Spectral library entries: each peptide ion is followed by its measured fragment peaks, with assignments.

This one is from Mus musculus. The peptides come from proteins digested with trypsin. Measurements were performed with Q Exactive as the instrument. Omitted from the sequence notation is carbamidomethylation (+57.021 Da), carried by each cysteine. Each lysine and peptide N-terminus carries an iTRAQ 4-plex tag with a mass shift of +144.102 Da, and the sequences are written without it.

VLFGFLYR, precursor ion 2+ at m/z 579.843
mz:120.081 ab:20 F immonium
mz:136.076 ab:23 Y immonium
mz:145.108 ab:47 whole tag
mz:145.113 ab:16
mz:158.092 ab:10 y1-NH3+
mz:159.092 ab:12
mz:169.097 ab:9
mz:175.119 ab:50 y1+
mz:216.182 ab:13 a1+
mz:230.198 ab:8
mz:244.177 ab:24 b1+
mz:258.193 ab:23
mz:282.181 ab:13
mz:291.214 ab:43
mz:318.181 ab:14 LFG internal
mz:321.155 ab:21 y2-NH3+
mz:352.165 ab:11 FGF internal
mz:357.262 ab:8 b2+
mz:369.213 ab:36
mz:371.278 ab:8
mz:397.208 ab:41
mz:404.299 ab:35
mz:419.217 ab:9
mz:434.239 ab:10 y3-NH3+
mz:437.255 ab:9
mz:491.239 ab:8
mz:496.276 ab:11
mz:517.383 ab:28
mz:561.354 ab:15 b4+
mz:628.416 ab:16
mz:646.426 ab:50
mz:655.356 ab:34 y5+
mz:680.425 ab:10 a5+
mz:708.420 ab:13 b5+
mz:745.495 ab:27
mz:789.441 ab:100
mz:802.424 ab:50 y6+
mz:902.524 ab:32
mz:915.509 ab:96 y7+
mz:1014.576 ab:95
Match confidence: 0.99

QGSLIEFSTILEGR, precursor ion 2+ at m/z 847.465
mz:110.071 ab:31
mz:120.081 ab:41 F immonium
mz:136.076 ab:49
mz:145.109 ab:85 whole tag
mz:158.092 ab:27 y1-NH3+
mz:159.092 ab:32
mz:175.119 ab:100 y1+
mz:199.071 ab:20
mz:217.082 ab:35
mz:232.140 ab:78 y2+
mz:243.134 ab:20 IE internal
mz:246.157 ab:20
mz:258.193 ab:22
mz:273.168 ab:42 b1+
mz:291.215 ab:52
mz:345.224 ab:25
mz:362.252 ab:21
mz:389.226 ab:24 a3+
mz:399.211 ab:51 b3-H2O+
mz:409.218 ab:30
mz:417.221 ab:46 b3+
mz:458.309 ab:21
mz:471.210 ab:21
mz:502.309 ab:34 a4+
mz:512.294 ab:33 b4-H2O+
mz:530.306 ab:48 b4+
mz:534.340 ab:24
mz:634.377 ab:21
mz:643.388 ab:30 b5+
mz:748.419 ab:33
mz:772.432 ab:31 b6+
mz:775.429 ab:24 y7+
mz:838.956 ab:20 precursor-NH3++
mz:879.480 ab:24
mz:922.500 ab:52 y8+
mz:1051.544 ab:67 y9+
mz:1164.625 ab:41 y10+
mz:1421.759 ab:52 y13+
mz:1532.803 ab:24
mz:1549.818 ab:58
Match confidence: 0.99

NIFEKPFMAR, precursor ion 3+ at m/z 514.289
mz:120.081 ab:19 F immonium
mz:145.108 ab:26 whole tag
mz:158.093 ab:12 y1-NH3+
mz:175.119 ab:60 y1+
mz:200.140 ab:46
mz:228.134 ab:12
mz:228.182 ab:10
mz:229.129 ab:9 y2-NH3+
mz:245.128 ab:12 PF internal
mz:246.156 ab:16 y2+
mz:259.152 ab:48 b1+
mz:372.237 ab:20 b2+
mz:376.169 ab:9 PFM internal
mz:402.247 ab:13 EK internal
mz:446.781 ab:11
mz:447.260 ab:41 y6++
mz:460.776 ab:35 b5++
mz:511.783 ab:13 y7++
mz:519.306 ab:11 b3+
mz:524.265 ab:13 y4+
mz:549.317 ab:11 FEK internal
mz:568.840 ab:19
mz:582.837 ab:20 b7++
mz:585.318 ab:54 y8++
mz:590.309 ab:10
mz:604.292 ab:12 y5-NH3+
mz:621.318 ab:100 y5+
mz:641.860 ab:30 y9++
mz:646.852 ab:10
mz:648.351 ab:17 b4+
mz:690.367 ab:13
mz:698.881 ab:70
mz:749.412 ab:17
mz:776.443 ab:14
mz:893.517 ab:15 y6+
mz:1022.559 ab:14 y7+
mz:1025.525 ab:17
mz:1138.608 ab:13
mz:1169.627 ab:25 y8+
mz:1252.651 ab:28
Match confidence: 0.99

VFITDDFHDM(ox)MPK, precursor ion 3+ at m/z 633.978
mz:110.071 ab:26 H immonium
mz:120.081 ab:11 F immonium
mz:136.076 ab:15
mz:145.108 ab:17 whole tag
mz:175.119 ab:5
mz:216.182 ab:5 a1+
mz:233.165 ab:5
mz:235.144 ab:6
mz:244.178 ab:7 b1+
mz:253.093 ab:6 HD internal
mz:285.135 ab:6 FH internal
mz:291.215 ab:45 y1+
mz:316.205 ab:20
mz:388.268 ab:100 y2+
mz:389.739 ab:7
mz:390.284 ab:12
mz:391.246 ab:10 b2+
mz:425.258 ab:12
mz:427.719 ab:6 y6-CH4SO++
mz:459.719 ab:5 y6++
mz:461.321 ab:21
mz:468.282 ab:8
mz:481.279 ab:5
mz:481.779 ab:6
mz:482.279 ab:56
mz:504.331 ab:8 b3+
mz:517.816 ab:5
mz:519.309 ab:7 y3+
mz:531.813 ab:9
mz:576.348 ab:18
mz:602.347 ab:9 y4-CH4SO+
mz:617.797 ab:7 b9++
mz:631.403 ab:7
mz:675.417 ab:10
mz:717.374 ab:12 y5-CH4SO+
mz:720.405 ab:6 b5+
mz:835.433 ab:17 b6+
mz:838.481 ab:7
mz:849.511 ab:6
mz:963.552 ab:19
Match confidence: 0.98

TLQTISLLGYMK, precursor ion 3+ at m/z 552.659
mz:110.071 ab:23
mz:120.081 ab:41
mz:136.076 ab:56 Y immonium
mz:145.109 ab:26 whole tag
mz:159.092 ab:16
mz:173.128 ab:11
mz:175.119 ab:38
mz:225.196 ab:16
mz:253.191 ab:56
mz:258.193 ab:11
mz:281.186 ab:24
mz:291.215 ab:100 y1+
mz:365.195 ab:12
mz:374.156 ab:27
mz:378.746 ab:14
mz:385.731 ab:11
mz:388.267 ab:16
mz:394.736 ab:11
mz:404.299 ab:14
mz:405.259 ab:15
mz:414.266 ab:24
mz:422.255 ab:46 y2+
mz:448.231 ab:15
mz:487.300 ab:31 b3+
mz:499.338 ab:13
mz:570.337 ab:31 b4-H2O+
mz:585.319 ab:24 y3+
mz:588.348 ab:37 b4+
mz:642.341 ab:83 y4+
mz:648.345 ab:12
mz:651.320 ab:10
mz:701.431 ab:14 b5+
mz:705.405 ab:12
mz:719.348 ab:10
mz:755.425 ab:21 y5+
mz:770.453 ab:61 b6-H2O+
mz:788.465 ab:25 b6+
mz:827.528 ab:14
mz:877.521 ab:15
mz:883.540 ab:12 b7-H2O+
Match confidence: 0.99

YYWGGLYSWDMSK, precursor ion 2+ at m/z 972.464
mz:110.071 ab:15
mz:120.081 ab:12
mz:130.065 ab:10
mz:136.076 ab:40 Y immonium
mz:145.108 ab:100 whole tag
mz:159.091 ab:29 W immonium
mz:175.119 ab:29
mz:216.145 ab:10
mz:228.134 ab:10 GGL internal
mz:258.192 ab:13
mz:280.177 ab:31 a1+
mz:291.214 ab:66 y1+
mz:301.130 ab:13 WGG internal
mz:302.114 ab:10 WD internal
mz:308.172 ab:86 b1+
mz:378.246 ab:84 y2+
mz:389.144 ab:12 SWD internal
mz:416.263 ab:18
mz:443.241 ab:11 a2+
mz:471.234 ab:31 b2+
mz:500.295 ab:28
mz:509.287 ab:85 y3+
mz:529.348 ab:10
mz:530.350 ab:13
mz:613.324 ab:10
mz:613.380 ab:10
mz:624.314 ab:36 y4+
mz:629.322 ab:17 a3+
mz:658.409 ab:11
mz:714.334 ab:14 b4+
mz:726.392 ab:38
mz:734.420 ab:14
mz:771.358 ab:33 b5+
mz:810.395 ab:18 y5+
mz:856.443 ab:12
mz:897.426 ab:34 y6+
mz:1060.492 ab:15 y7+
mz:1186.537 ab:10
mz:1287.615 ab:14 y10+
mz:1333.596 ab:15
Match confidence: 0.99